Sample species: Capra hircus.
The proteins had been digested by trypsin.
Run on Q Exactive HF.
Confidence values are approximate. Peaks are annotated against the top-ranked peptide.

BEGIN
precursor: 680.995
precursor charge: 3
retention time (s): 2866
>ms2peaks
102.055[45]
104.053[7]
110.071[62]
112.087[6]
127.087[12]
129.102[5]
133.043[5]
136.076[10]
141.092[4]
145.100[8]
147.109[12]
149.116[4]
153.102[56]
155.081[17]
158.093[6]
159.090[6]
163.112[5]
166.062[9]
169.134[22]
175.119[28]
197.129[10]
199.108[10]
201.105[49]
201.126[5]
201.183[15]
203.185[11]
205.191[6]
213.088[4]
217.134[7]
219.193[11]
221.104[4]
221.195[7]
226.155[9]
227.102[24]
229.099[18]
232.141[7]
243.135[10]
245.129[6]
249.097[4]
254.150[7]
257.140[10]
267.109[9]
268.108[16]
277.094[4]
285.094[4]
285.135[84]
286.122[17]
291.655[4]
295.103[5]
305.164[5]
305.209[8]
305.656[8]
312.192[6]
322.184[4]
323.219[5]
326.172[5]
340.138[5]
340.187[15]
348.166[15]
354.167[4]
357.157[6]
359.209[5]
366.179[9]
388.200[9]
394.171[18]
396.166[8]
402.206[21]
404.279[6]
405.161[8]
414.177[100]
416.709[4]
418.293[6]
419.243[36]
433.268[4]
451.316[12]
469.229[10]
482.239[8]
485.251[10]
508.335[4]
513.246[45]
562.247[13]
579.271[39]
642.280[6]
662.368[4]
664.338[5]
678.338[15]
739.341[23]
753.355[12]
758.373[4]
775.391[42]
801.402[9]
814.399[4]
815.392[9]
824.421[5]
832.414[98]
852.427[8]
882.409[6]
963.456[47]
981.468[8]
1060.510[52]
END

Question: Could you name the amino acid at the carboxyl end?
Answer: It is arginine (R).

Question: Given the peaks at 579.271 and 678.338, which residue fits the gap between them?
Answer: The difference is 99.067, which corresponds to valine (V), residue mass 99.068.

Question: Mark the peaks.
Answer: y1 = 175.119, y2 = 322.184, y3 = 419.243, y4 = 579.271, y5 = 678.338, y6 = 775.391, y6++ = 388.200, y7 = 832.414, y7++ = 416.709, y8 = 963.456, y9 = 1060.510, y14++ = 814.399, b2 = 285.135, b3 = 414.177, b4 = 513.246, b5++ = 305.656, b6 = 739.341, b7 = 852.427, b8 = 981.468, y1-NH3 = 158.093, y2-NH3 = 305.164, y4-NH3 = 562.247, y6-NH3 = 758.373, y7-NH3 = 815.392, b3-H2O = 396.166, a2 = 257.140, a4 = 485.251, int GP-CO = 127.087, int GP = 155.081, int VP-CO = 169.134, int VP = 197.129, int PE-CO = 199.108, int PM-CO = 201.105, int PF-CO = 217.134, int PE = 227.102, int PM = 229.099, int EL = 243.135, int PF = 245.129, int HE-H2O = 249.097, int GPV = 254.150, int HE = 267.109, int PMG = 286.122, int EVP = 326.172, int PEL = 340.187, int HEV-H2O = 348.166, int PVC(cam) = 357.157, int HEV = 366.179, int C(cam)PF = 405.161, int PELE = 469.229, Imm-E = 102.055, Imm-M = 104.053, Imm-H = 110.071, Imm-R-NH3 = 112.087, Imm-C(cam) = 133.043

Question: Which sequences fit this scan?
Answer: FHEVPELEPMGPVC(cam)PFR (very strong)

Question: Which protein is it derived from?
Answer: Decorin (A0A8C2RH96), residues 42 to 58; the same sequence is also encoded elsewhere (other genes: 6).

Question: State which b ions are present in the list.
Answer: b2, b3, b4, b5, b6, b7 and b8.